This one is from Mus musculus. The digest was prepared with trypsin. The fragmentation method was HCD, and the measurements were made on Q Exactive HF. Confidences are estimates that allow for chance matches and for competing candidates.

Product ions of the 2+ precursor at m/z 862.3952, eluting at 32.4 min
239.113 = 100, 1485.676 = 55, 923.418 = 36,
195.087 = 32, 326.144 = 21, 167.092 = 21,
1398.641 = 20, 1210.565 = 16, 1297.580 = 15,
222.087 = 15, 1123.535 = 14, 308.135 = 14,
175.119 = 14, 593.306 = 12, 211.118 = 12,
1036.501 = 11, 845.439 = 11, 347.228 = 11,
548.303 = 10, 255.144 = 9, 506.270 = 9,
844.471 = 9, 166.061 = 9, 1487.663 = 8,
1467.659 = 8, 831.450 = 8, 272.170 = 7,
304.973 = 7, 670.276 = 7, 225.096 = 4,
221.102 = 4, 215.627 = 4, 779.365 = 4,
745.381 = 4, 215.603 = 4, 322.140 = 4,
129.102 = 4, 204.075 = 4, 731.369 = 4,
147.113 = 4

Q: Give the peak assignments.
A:
- 175.119: y(1)
- 506.270: y(4)
- 593.306: y(5)
- 779.365: y(7)
- 923.418: y(9)
- 1036.501: y(10)
- 1123.535: y(11)
- 1210.565: y(12)
- 1398.641: y(14)
- 1485.676: y(15)
- 239.113: b(2)
- 326.144: b(3)
- 1467.659: y(15)-H2O
- 221.102: b(2)-H2O
- 308.135: b(3)-H2O
- 670.276: b(7)-H2O
- 211.118: a(2)
- 225.096: HS internal

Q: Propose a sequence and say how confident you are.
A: THSTSSSIGSGESPFSR 0.99

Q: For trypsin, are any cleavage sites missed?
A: None were missed.

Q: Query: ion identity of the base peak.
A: The identity of the m/z 239.113 peak is b(2): the first 2 residues (TH), charge 1+.